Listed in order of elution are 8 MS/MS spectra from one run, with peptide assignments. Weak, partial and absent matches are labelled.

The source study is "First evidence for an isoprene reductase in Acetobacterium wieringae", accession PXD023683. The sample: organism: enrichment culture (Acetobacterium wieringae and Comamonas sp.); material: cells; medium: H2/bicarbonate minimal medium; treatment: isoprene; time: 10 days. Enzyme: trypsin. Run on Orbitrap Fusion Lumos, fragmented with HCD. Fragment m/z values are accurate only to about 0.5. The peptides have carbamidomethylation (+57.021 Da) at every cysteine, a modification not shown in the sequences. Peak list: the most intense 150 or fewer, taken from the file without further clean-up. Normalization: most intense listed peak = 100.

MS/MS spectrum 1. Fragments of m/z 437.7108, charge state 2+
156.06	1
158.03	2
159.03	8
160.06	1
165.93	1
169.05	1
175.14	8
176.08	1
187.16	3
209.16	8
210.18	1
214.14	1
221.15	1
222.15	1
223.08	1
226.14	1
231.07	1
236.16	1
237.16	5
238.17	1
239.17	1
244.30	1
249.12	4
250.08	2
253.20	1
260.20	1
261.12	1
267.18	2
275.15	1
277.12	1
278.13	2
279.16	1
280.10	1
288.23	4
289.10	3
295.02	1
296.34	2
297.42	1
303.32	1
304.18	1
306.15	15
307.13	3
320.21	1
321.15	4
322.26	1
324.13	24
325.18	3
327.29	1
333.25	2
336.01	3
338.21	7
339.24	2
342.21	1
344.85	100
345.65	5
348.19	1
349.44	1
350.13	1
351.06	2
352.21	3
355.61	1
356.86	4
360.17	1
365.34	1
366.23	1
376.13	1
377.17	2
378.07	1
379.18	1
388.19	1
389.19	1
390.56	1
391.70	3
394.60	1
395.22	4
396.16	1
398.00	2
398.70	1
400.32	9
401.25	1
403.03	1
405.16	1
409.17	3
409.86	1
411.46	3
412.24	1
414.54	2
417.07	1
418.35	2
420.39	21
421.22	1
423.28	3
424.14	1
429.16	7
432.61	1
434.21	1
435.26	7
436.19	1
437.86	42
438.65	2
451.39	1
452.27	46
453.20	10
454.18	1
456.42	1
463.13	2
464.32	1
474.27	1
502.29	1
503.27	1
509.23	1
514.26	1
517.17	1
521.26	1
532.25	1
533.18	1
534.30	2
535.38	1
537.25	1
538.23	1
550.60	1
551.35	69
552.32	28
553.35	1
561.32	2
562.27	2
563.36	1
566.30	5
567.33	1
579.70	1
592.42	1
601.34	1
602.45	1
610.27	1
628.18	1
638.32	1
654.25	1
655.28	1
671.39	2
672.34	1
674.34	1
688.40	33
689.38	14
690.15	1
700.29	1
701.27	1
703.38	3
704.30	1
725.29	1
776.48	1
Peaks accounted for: no assignments
Top candidate: unknown

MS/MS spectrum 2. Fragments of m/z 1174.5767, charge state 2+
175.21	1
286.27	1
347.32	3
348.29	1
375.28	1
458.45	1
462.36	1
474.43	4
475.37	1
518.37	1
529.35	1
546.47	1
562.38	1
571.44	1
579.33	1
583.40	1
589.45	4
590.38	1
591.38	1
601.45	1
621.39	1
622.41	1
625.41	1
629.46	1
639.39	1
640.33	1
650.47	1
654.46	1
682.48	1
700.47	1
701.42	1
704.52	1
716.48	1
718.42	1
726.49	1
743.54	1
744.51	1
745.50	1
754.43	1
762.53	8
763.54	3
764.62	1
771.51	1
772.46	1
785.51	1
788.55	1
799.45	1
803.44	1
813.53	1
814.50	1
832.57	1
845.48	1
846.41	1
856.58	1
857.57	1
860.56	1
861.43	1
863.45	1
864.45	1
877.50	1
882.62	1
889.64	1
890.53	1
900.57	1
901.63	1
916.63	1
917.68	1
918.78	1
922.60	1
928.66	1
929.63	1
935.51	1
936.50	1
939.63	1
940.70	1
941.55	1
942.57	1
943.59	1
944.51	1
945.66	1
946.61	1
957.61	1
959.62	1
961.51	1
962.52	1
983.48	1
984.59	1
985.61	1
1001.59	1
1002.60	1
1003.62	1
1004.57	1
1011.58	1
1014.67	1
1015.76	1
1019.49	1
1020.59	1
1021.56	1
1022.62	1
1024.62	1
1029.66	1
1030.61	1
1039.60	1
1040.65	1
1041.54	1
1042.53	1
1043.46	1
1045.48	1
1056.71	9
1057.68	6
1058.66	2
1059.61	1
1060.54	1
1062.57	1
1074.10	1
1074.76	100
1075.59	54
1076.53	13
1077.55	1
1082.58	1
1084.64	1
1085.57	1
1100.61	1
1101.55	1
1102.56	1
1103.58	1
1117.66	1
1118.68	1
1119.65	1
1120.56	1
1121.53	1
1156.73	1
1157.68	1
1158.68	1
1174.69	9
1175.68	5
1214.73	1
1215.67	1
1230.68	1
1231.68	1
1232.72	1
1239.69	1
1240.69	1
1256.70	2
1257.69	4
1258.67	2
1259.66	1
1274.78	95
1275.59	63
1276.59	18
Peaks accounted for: no assignments
Top candidate: no reliable match

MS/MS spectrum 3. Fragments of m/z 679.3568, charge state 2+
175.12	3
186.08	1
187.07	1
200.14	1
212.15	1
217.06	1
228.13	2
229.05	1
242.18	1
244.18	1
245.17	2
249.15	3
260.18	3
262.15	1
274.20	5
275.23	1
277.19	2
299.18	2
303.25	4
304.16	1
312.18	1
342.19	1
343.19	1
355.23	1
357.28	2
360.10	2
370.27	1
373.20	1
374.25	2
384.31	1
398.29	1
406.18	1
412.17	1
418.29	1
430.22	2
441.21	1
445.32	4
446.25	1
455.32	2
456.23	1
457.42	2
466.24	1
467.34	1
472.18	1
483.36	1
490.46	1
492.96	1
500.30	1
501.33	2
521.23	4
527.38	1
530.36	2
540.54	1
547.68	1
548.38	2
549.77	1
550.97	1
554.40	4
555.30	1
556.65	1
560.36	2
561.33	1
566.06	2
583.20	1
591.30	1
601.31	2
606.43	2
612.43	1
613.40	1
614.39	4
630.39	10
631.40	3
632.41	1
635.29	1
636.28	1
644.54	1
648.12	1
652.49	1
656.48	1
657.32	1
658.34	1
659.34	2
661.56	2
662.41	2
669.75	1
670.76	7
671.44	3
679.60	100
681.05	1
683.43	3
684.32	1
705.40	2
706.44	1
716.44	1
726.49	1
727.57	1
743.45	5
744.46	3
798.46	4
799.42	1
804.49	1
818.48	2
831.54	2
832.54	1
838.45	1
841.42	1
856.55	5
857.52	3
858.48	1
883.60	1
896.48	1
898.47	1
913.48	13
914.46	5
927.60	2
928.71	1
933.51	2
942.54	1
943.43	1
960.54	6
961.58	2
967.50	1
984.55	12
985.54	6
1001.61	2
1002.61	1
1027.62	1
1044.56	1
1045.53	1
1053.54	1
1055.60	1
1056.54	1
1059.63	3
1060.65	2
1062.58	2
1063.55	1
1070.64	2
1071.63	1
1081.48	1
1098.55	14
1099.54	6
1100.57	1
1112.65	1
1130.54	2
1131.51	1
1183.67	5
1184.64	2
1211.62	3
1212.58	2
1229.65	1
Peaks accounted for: y2 +LK = 260.18, y3 +N = 374.25, y4 +A = 445.32, y5 +D = 560.36, y7 +ED = 804.49, y12²⁺ = 601.31, b4 = 384.31, b5 +A = 455.32, b6 +V = 554.40, b7 +E = 683.43, b8 +D = 798.46, b9 +D = 913.48, b10 +A = 984.55, b11 +N = 1098.55, b12 +L = 1211.62, y3-NH3 = 357.28, y6-H2O = 657.32, b9-NH3 = 896.48, b10-NH3 = 967.50, b11-NH3 = 1081.48, a2 = 186.08, p-H2O²⁺ = 670.76, y4 iso1 = 446.25, b6 iso1 = 555.30, y5 iso1 = 561.33, b7 iso1 = 684.32, b8 iso1 = 799.42, b9 iso1 = 914.46, b10 iso1 = 985.54, b11 iso1 = 1099.54, b12 iso1 = 1212.58
Top candidate: RGGIAVEDDANLK
Estimated probability: 0.95
Close rivals: -
Calculated monoisotopic mass: 1356.6997 Da
Precursor mass error: -0.5 ppm
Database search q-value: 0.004

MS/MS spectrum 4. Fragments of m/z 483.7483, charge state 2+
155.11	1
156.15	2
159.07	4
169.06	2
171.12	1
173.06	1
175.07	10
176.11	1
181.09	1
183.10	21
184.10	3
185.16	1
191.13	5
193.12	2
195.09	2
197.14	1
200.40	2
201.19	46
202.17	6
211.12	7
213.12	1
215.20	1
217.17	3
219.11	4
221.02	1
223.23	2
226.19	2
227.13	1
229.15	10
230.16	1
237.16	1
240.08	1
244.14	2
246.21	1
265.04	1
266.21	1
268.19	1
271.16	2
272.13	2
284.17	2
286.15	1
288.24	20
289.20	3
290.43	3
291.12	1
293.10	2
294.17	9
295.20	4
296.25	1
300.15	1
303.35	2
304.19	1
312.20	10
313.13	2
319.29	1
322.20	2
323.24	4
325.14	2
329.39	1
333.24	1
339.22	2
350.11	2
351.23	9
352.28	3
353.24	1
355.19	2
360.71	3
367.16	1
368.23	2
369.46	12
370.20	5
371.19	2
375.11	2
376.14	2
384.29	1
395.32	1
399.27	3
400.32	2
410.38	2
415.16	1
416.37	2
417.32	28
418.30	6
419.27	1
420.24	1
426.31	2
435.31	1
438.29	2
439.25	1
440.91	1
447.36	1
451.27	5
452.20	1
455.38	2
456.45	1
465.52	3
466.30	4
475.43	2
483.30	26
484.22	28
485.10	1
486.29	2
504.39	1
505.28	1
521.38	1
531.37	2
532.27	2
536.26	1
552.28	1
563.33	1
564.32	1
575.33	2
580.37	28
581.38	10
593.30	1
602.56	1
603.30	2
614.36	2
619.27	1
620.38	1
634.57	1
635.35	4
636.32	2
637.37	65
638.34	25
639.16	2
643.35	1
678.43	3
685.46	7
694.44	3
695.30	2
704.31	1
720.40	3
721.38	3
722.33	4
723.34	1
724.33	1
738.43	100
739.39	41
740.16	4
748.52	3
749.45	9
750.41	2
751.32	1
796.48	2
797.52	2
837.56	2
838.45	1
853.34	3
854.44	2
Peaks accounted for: y1 +R = 175.07, y2 +I = 288.24, y3 +E = 417.32, y4 +Y = 580.37, y5 +G = 637.37, y6 +T = 738.43, y7 +V = 837.56, b2 +EV = 229.15, y2-NH3 = 271.16, y3-H2O = 399.27, y6-H2O = 720.40, b2-H2O = 211.12, b3-H2O = 312.20, a2 = 201.19, y3 iso1 = 418.30, y4 iso1 = 581.38, y5 iso1 = 638.34, y6 iso1 = 739.39, y7 iso1 = 838.45
Top candidate: EVTGYEIR
Estimated probability: 0.99
Close rivals: -
Calculated monoisotopic mass: 965.4818 Da
Precursor mass error: +0.2 ppm
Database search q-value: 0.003

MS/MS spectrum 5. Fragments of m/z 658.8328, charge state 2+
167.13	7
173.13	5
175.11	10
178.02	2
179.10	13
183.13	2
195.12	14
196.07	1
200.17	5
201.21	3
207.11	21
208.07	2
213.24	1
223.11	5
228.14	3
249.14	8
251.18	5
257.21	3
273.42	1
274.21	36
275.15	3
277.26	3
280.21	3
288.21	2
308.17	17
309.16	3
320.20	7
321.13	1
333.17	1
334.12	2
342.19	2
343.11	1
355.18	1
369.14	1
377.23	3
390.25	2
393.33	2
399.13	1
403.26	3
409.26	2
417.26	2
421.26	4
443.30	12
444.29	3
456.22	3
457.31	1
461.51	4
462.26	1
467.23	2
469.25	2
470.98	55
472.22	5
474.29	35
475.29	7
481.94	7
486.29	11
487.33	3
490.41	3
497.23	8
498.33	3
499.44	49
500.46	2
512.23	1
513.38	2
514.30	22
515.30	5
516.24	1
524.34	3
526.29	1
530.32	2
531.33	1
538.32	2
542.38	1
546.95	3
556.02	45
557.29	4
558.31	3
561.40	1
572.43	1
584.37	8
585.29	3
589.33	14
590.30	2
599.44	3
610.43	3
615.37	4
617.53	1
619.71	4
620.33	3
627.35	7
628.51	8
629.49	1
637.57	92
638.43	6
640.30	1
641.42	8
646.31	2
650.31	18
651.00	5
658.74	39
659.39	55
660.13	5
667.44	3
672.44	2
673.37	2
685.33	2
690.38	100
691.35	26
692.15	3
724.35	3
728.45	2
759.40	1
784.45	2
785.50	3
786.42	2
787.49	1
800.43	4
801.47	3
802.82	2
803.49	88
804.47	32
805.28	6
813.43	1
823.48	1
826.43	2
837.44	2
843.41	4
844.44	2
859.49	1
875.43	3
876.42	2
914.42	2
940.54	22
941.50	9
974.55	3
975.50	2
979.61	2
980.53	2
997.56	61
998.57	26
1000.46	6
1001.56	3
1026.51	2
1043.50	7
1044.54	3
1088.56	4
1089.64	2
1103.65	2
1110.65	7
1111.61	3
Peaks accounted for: no assignments
Top candidate: none found

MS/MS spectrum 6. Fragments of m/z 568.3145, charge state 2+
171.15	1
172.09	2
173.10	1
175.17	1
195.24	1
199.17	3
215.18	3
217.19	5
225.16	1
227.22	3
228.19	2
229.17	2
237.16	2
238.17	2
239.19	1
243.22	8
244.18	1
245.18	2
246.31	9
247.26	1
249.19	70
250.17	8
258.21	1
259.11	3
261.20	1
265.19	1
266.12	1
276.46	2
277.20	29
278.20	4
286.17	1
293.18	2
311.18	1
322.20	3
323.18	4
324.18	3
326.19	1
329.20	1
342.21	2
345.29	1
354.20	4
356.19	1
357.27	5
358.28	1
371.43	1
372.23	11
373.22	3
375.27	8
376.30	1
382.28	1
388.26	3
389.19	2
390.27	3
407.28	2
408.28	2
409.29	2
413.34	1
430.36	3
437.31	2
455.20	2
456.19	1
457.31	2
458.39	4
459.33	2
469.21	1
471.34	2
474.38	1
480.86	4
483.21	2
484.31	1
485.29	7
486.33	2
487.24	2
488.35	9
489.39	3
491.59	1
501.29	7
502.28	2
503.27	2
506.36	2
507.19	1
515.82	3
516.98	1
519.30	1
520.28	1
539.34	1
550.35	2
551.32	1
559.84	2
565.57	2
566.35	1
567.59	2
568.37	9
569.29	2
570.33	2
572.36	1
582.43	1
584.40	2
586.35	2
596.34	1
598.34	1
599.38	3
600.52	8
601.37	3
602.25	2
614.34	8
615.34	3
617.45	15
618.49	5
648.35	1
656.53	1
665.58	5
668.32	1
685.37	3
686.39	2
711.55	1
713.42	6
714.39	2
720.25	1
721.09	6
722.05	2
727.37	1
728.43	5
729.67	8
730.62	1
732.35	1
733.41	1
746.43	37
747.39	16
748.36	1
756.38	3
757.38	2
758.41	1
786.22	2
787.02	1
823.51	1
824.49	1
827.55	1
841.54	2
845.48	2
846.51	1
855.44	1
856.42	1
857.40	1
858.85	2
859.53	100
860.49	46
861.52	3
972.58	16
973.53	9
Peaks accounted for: y2 +VK = 246.31, y3 +E = 375.27, y4 +I = 488.35, y5 +E = 617.45, y6 +E = 746.43, y7 +L = 859.53, y8 +L = 972.58, b2 +YL = 277.20, b3 +L = 390.27, y3-H2O = 357.27, y5-H2O = 599.38, y6-H2O = 728.43, b2-H2O = 259.11, b3-H2O = 372.23, b4-H2O = 501.29, a2 = 249.19, b3-H2O iso1 = 373.22, y3 iso1 = 376.30, y4 iso1 = 489.39, b4-H2O iso1 = 502.28, y5 iso1 = 618.49, y6 iso1 = 747.39, y7 iso1 = 860.49, y8 iso1 = 973.53
Top candidate: YLLEEIEVK
Estimated probability: 0.95
Close rivals: -
Calculated monoisotopic mass: 1134.6172 Da
Precursor mass error: -2.5 ppm
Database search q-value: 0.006

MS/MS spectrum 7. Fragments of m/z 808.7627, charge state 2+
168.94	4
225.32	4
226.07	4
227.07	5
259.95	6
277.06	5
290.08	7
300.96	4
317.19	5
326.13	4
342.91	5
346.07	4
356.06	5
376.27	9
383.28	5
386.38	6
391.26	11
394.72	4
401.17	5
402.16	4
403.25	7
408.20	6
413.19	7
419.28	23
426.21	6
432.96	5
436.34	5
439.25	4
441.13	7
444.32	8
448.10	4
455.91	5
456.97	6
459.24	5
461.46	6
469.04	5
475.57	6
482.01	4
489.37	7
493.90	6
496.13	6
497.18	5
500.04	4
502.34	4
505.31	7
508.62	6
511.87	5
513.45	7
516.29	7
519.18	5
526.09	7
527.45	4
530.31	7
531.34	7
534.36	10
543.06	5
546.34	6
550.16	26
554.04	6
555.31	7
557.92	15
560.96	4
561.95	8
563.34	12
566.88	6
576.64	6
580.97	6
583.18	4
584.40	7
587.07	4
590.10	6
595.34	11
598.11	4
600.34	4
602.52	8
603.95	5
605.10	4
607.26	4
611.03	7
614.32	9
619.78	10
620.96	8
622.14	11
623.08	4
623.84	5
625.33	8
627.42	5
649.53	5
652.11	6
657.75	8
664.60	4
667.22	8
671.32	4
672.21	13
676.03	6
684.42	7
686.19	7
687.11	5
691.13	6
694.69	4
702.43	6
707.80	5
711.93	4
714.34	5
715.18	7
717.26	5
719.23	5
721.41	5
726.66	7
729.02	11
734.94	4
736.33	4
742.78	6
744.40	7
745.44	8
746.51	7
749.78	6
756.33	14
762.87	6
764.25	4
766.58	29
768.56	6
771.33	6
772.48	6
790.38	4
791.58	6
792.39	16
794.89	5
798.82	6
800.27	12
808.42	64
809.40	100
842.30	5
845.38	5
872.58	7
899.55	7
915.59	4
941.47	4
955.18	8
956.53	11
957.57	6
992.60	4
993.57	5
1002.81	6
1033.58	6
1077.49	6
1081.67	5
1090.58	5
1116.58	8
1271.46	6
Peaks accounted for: no assignments
Top candidate: no confident match

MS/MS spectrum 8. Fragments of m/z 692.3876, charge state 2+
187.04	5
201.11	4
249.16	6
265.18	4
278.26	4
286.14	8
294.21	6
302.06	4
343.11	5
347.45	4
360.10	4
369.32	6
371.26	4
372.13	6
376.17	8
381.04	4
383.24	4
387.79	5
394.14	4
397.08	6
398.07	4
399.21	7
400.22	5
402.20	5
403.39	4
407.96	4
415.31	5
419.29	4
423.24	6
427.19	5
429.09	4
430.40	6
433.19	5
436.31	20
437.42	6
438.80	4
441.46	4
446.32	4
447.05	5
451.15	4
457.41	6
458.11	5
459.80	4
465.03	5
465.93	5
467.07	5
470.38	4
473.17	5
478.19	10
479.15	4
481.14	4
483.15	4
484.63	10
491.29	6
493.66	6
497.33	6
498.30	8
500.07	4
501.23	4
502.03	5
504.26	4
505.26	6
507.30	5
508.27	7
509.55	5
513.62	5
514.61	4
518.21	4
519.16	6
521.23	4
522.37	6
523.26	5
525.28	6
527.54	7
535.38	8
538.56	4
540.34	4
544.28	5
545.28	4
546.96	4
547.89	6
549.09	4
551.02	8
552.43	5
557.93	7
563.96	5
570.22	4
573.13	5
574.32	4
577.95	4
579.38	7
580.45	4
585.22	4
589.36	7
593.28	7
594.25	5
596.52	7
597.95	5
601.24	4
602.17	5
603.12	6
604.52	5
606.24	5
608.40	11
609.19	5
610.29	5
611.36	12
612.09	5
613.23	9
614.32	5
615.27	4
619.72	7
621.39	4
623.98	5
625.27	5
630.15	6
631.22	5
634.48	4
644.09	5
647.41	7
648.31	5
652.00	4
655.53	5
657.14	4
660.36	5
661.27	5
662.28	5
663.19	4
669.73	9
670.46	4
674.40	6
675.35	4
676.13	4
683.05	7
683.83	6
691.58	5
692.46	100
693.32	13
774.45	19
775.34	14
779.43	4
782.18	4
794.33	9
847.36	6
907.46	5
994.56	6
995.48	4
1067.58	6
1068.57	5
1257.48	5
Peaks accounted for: no assignments
Top candidate: no confident match